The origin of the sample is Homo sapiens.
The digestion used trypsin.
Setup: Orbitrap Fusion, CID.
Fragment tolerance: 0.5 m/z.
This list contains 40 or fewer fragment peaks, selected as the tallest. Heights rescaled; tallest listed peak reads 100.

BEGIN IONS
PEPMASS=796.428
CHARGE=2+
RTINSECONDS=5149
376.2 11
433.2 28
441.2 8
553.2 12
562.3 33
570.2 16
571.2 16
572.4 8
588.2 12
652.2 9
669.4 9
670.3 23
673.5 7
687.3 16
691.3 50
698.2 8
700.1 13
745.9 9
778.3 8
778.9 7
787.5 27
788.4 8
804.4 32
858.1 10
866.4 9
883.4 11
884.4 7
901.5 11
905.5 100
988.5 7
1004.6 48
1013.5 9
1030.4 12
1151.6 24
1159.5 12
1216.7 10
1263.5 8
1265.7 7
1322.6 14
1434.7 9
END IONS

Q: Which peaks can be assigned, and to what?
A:
ion	m/z
y1+ +K[TMT6plex]	376.2
y2+ +G	433.2
y3+ +E	562.3
y4+ +E	691.3
y5+ +L	804.4
y6+ +T	905.5
y7+ +V	1004.6
y8+ +F	1151.6
y9+ +N	1265.7
y10+ +G	1322.6
y12++ +PA	745.9
b5+	441.2
b6+ +F	588.2
b7+ +V	687.3
b9+ +TL	901.5
b10+ +E	1030.4
b11+ +E	1159.5
b12+ +G	1216.7
y4-H2O+	673.5
b6-H2O+	570.2
b7-H2O+	669.4
b7-NH3+	670.3
b9-H2O+	883.4
b10-NH3+	1013.5
p-H2O++	787.5

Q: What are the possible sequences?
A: TPAGNFVTLEEGK[TMT6plex]
Estimated probability: 99%
Runners-up: none

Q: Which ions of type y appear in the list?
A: y1, y2, y3, y4, y5, y6, y7, y8, y9, y10 and y12.

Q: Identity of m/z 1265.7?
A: What appears at m/z 1265.7 is y9+, namely the last 9 residues (NFVTLEEGK), charge 1+.

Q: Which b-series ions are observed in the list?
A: b5, b6, b7, b9, b10, b11 and b12.

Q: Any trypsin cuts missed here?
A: No.